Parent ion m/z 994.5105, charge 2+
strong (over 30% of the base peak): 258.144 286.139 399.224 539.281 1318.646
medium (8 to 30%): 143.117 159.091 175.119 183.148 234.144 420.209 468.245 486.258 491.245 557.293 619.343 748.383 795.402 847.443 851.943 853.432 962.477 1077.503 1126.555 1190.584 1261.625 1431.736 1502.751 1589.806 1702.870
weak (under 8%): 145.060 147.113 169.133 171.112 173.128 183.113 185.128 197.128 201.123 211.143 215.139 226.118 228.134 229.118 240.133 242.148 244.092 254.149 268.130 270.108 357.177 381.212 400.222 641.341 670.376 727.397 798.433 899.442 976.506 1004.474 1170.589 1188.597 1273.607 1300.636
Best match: (+57.02)-DILSAIGALDDVEKAGESK [0.60]; alternatively D(+57.02)ILSAIGALDDVEKAGESK [0.15]
Localization is not certain.
Marked peaks for the leading candidate: 147.113 y1, 234.144 y2, 420.209 y4, 491.245 y5, 619.343 y6, 748.383 y7, 847.443 y8, 962.477 y9, 1077.503 y10, 1190.584 y11, 1261.625 y12, 1318.646 y13, 1431.736 y14, 1589.806 y16, 795.402 y16^2, 1702.870 y17, 851.943 y17^2, 286.139 b2, 399.224 b3, 486.258 b4, 557.293 b5, 670.376 b6, 727.397 b7, 798.433 b8, 1300.636 y13-H2O, 268.130 b2-H2O, 381.212 b3-H2O, 468.245 b4-H2O, 539.281 b5-H2O, 145.060 a1, 258.144 a2, 143.117 int. IG-CO, 171.112 int. IG, 173.128 int. LS-CO, 183.113 int. LS-H2O, 185.128 int. AI, 201.123 int. LS, 229.118 int. LD, 242.148 int. AIG, 357.177 int. GALD

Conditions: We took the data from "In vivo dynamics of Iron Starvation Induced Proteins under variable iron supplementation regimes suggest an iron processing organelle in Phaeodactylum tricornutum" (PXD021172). Sample from Phaeodactylum tricornutum. Protein digestion was performed with trypsin. What were the spectra measured on? Q Exactive Plus.